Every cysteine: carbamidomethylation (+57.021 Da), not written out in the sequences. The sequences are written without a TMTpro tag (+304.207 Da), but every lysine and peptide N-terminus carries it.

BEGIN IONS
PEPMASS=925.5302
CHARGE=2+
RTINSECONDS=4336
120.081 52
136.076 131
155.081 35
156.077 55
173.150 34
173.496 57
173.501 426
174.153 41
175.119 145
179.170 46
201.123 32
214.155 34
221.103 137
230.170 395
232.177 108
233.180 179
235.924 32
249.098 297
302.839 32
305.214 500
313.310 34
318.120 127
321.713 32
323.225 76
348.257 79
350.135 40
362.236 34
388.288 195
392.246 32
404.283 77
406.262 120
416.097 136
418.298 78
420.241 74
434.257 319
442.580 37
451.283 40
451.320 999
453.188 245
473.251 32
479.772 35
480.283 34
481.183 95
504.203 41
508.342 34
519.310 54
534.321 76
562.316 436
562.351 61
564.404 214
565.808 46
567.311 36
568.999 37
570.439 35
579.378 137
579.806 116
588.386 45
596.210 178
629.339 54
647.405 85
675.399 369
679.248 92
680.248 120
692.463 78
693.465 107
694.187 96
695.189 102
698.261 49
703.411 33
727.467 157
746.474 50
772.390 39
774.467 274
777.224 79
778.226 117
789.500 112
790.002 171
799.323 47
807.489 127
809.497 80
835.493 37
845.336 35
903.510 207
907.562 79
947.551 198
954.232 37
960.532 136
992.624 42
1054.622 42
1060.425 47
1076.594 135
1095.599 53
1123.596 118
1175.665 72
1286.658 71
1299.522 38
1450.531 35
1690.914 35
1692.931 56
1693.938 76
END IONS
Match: EQIVEGYYLK (very high)
PTMs: only the fixed ones
Molecular formula: C74[13C]14H138N14[15N]4O24
Error: -1.3 ppm
Cleavages seen: 9 of 9
Taxon: Rattus norvegicus
Residues whose order the peaks leave open: none
Peak assignments:
451.320: y1
564.404: y2
727.467: y3
947.551: y5
1076.594: y6
1175.665: y7
434.257: b1
562.316: b2
675.399: b3
774.467: b4
903.510: b5
960.532: b6
1123.596: b7
1286.658: b8
406.262: a1
534.321: a2
647.405: a3
746.474: a4
1095.599: a7
350.135: int EGY
136.076: imm Y
305.214: intact tag

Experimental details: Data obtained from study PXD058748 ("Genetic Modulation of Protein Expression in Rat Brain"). Sample organism: Rattus norvegicus. The sample: material: whole brain. Digestion protease: trypsin. Fragmentation was carried out by HCD, with Orbitrap Fusion as the instrument.